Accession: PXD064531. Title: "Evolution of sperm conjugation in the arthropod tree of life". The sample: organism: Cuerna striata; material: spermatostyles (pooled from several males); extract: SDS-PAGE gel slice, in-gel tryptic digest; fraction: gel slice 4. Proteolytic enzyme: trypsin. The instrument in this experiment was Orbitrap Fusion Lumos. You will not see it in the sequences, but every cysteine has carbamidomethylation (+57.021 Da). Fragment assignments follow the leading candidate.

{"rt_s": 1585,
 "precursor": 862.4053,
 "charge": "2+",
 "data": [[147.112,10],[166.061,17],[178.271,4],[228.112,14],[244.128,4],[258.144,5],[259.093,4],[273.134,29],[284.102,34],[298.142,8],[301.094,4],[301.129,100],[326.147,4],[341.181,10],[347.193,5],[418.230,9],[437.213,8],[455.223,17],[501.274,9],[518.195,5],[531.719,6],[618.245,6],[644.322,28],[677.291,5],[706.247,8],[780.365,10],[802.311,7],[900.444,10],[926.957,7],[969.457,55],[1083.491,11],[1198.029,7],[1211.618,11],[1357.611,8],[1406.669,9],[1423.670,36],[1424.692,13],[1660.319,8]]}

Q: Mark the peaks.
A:
147.112	y1
244.128	internal DK
258.144	y2-H2O
273.134	a2
301.129	b2
326.147	internal NPN
341.181	internal PDK
347.193	y3
418.230	y4
455.223	internal PDKN
644.322	y6
969.457	y9
1083.491	y10
1211.618	y11
1406.669	y13-NH3
1423.670	y13

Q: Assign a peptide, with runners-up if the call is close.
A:
1. YHPDKNPNNPEAAEK (confidence 99%)

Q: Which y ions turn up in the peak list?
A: y1, y3, y4, y6, y9, y10, y11 and y13.